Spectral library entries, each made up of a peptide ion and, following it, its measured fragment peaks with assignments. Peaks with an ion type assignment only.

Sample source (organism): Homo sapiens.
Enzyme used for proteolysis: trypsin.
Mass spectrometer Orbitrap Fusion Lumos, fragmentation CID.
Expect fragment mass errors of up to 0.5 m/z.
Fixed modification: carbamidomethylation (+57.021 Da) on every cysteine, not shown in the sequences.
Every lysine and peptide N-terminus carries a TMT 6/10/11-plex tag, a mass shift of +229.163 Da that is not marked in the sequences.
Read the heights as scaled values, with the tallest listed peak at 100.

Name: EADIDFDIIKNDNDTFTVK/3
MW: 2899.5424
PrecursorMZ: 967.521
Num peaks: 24
376.27 17 y1
545.40 32 b3
773.46 55 b5
810.20 18 b10^2
820.39 20 y10^2
824.59 38 y5
867.17 15 b11^2
915.52 15 b12-18^2
924.70 67 b12^2
933.66 74 y12^2
1035.52 41 b7
1036.47 20 b7 M+1
1039.19 67 b14^2
1053.70 33 y7
1054.52 14 y7 M+1
1064.54 46 y14^2
1122.29 22 y15^2
1148.68 22 b8
1163.25 16 b16^2
1169.88 27 y16-18^2
1178.56 42 y16^2
1261.71 100 b9
1262.82 25 b9 M+1
1282.61 14 y9
Probability: 0.99